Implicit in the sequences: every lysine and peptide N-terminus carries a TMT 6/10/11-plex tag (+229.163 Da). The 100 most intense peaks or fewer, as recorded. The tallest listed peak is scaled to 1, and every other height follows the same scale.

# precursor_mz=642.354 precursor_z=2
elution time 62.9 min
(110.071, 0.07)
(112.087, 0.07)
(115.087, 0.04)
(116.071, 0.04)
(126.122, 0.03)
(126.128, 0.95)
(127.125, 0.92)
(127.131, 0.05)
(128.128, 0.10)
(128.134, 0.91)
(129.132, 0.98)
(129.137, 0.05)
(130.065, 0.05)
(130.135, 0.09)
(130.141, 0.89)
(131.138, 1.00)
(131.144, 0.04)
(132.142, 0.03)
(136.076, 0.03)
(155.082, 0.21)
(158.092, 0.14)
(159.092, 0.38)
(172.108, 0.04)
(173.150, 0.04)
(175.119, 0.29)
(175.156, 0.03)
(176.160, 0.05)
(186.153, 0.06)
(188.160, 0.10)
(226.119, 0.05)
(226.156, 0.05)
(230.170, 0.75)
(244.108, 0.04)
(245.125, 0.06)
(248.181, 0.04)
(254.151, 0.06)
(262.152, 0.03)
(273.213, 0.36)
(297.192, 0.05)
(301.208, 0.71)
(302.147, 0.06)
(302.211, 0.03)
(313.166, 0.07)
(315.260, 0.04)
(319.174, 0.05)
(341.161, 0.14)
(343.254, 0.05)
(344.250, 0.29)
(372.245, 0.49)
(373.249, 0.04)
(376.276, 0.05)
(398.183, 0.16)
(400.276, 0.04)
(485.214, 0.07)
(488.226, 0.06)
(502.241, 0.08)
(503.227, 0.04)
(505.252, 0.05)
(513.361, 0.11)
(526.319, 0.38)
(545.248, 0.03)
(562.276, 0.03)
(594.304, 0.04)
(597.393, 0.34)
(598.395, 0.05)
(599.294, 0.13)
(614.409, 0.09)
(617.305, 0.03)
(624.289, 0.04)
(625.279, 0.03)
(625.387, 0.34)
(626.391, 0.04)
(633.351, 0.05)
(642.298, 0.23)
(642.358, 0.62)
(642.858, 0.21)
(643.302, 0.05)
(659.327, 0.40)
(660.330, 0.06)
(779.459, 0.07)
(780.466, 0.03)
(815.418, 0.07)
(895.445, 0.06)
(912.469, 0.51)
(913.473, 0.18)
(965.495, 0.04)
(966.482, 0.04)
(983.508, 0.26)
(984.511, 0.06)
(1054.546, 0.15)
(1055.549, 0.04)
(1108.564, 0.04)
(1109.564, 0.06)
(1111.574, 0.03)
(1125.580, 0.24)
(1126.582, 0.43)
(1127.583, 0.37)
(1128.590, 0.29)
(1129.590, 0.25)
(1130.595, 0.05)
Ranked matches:
1. AAPGVPGWGSR [0.90]
Modifications: only the fixed ones | Theoretical neutral mass: 1282.6985 Da | Backbone bonds with an ion: 10 of 10 | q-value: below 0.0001 | From protein: Rab-interacting lysosomal protein (RILP, Q96NA2) | Location: 6-16 | Measured neutral mass: 1282.693 Da
Peak assignments: y1 +R = 175.119; y2 +S = 262.152; y3 +G = 319.174; y4 +W = 505.252; y5 +G = 562.276; y6 +P = 659.327; y8 +GV = 815.418; y9 +P = 912.469; y10 +A = 983.508; b1 +A = 301.208; b2 +A = 372.245; b4 +PG = 526.319; b5 +V = 625.387; b7 +PG = 779.459; y1-NH3 = 158.092; y2-NH3 = 245.125; y3-NH3 = 302.147; y4-NH3 = 488.226; y5-NH3 = 545.248; y9-NH3 = 895.445; y10-H2O = 965.495; y10-NH3 = 966.482; a1 = 273.213; a2 = 344.250; a5 = 597.393; precursor-H2O++ = 633.351; precursor++ = 642.358; int(PG) = 155.082; int(APG) = 226.119; int(GW) = 244.108; int(PGV) = 254.151; int(PGW) = 341.161; int(PGWG) = 398.183; int(PGWGS) = 485.214; int(PGVPGW) = 594.304; imm. R-NH3 = 112.087; imm. W = 159.092; intact tag = 230.170; reporter = 126.122; reporter = 126.128; reporter = 127.125; reporter = 127.131; reporter = 128.128; reporter = 128.134; reporter = 129.132; reporter = 129.137; reporter = 130.135; reporter = 130.141; reporter = 131.138; reporter = 131.144; reporter isotope = 132.142; b1 isotope = 302.211; b2 isotope = 373.249; a5 isotope = 598.395; b5 isotope = 626.391; precursor++ isotope = 642.858; y6 isotope = 660.330; b7 isotope = 780.466; y9 isotope = 913.473; y10 isotope = 984.511

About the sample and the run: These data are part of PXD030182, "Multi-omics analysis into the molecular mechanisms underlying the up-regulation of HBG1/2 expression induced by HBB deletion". Species of origin: Homo sapiens. Sample details: strain: HUDEP2; material: cells; mixed conditions: wild type and HBB knockout. The digestion used trypsin. MS instrument: LTQ Orbitrap | fragmentation: HCD.